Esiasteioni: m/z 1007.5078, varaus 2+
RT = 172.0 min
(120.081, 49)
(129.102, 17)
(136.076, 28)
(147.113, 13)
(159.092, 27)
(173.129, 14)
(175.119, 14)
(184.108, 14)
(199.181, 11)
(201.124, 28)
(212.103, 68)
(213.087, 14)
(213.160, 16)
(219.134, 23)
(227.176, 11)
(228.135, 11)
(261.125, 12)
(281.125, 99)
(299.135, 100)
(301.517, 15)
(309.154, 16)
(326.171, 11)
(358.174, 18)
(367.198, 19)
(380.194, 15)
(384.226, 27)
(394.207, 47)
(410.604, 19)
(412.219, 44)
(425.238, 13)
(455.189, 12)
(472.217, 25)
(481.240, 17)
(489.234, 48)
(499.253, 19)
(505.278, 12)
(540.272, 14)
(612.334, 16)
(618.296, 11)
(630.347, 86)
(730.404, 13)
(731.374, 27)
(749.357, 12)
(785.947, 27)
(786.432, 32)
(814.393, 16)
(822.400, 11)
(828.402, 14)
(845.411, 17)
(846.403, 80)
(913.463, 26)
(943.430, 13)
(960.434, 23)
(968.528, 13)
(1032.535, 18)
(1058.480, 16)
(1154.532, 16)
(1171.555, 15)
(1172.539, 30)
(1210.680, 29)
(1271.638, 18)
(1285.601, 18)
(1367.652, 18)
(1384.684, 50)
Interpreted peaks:
mz,ion
299.14,internal PNS
281.13,internal PNS-H2O
630.35,y_6
212.10,b_2
1384.68,b_12
489.23,internal PYLD
412.22,internal PNSI
1172.54,b_10
201.12,y_2-H2O
136.08,imm. Y
731.37,internal PPYPYL
472.22,b_4
960.43,b_8
219.13,y_2
499.25,internal PNSIS
358.17,internal PPY
1367.65,b_12-NH3
1285.60,b_11
845.41,b_7
612.33,y_6-H2O
1154.53,b_10-H2O
309.15,b_3
184.11,a_2
828.40,b_7-NH3
943.43,b_8-NH3
425.24,internal PDIV
455.19,b_4-NH3
326.17,internal LDP
Peptide candidates:
  NPPYPYLDPDIVPNSISI (confidence 0.99)
Formula: C94H140N20O29 | Theoretical neutral mass: 2013.0095 Da | Precursor mass error: -4.2 ppm | Matched intensity: 55% | Cleavages seen: 9 of 17 | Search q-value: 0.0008 | Neutral mass: 2013.001 Da | Order not shown by the fragments: N1-P2, P5-L7, P9-D10, P13-I16, S17-I18

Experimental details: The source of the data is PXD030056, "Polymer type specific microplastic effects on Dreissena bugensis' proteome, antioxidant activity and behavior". Sample from Dreissena rostriformis bugensis. The digesting enzyme was trypsin. Tandem mass spectra were obtained on Q Exactive HF-X.